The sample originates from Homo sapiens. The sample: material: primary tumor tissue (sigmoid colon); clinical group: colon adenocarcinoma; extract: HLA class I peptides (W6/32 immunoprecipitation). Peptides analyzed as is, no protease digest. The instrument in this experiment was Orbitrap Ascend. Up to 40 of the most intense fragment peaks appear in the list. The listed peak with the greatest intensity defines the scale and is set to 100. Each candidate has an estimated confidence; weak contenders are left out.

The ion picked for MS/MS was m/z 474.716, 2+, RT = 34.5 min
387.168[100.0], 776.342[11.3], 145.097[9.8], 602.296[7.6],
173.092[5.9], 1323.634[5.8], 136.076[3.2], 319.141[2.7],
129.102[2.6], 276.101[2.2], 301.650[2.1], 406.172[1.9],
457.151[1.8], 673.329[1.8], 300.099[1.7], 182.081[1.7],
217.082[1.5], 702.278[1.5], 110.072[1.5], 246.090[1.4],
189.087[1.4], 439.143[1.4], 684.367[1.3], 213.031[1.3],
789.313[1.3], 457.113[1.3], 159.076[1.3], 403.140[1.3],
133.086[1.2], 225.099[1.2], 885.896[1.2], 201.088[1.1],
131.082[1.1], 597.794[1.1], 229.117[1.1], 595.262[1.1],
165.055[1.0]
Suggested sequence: TACAPVSHY
Estimated probability: 0.99
Close rivals: -
Mods: none; Calculated mass: 947.4171 Da; Bonds covered: 6 of 8; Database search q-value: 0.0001; Protein: Phosphorylated adapter RNA export protein (PHAX, Q9H814); Position in protein: 49-57; Neutral mass: 947.417 Da; Stretches of unproven order: T1-A2, P5-V6
Identified fragments: y7+ = 776.342, a2+ = 145.097, y5+ = 602.296, b2+ = 173.092, immonium Y = 136.076, y2+ = 319.141, b3+ = 276.101, y5++ = 301.650, y3+ = 406.172, y6+ = 673.329, y1+ = 182.081, immonium H = 110.072, ACA internal = 246.090